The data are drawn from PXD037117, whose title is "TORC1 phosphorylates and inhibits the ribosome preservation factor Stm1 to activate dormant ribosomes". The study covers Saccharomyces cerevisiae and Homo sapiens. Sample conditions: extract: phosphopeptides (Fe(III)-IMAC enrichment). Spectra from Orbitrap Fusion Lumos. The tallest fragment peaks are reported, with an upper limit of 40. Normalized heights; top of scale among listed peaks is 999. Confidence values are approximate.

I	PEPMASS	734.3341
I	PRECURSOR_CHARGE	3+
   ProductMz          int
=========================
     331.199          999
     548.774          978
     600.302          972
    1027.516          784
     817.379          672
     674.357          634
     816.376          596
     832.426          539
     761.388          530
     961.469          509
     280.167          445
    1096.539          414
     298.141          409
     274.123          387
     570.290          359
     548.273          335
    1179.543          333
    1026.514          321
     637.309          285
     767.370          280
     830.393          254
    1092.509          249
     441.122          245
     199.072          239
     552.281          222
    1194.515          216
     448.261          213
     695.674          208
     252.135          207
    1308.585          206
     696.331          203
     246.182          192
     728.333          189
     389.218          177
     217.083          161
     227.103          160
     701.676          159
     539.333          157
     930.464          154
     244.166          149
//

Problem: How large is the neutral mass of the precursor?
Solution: First m/z − 1.00728, then × 3: 2199.980 Da.

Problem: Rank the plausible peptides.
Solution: ESVKGS[Phospho]PKESMEASPEAMVK (98%)

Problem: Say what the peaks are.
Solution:
199.072: b2-H2O
217.083: b2
246.182: y2
298.141: b3-H2O
448.261: y4
570.290: b6-H3PO4
674.357: y6
701.676: prec-H3PO4 3+
728.333: prec-H2O 3+
761.388: y7
767.370: y14 2+
830.393: y16-H3PO4 2+
832.426: y8
961.469: y9
1092.509: y10
1179.543: y11
1308.585: y12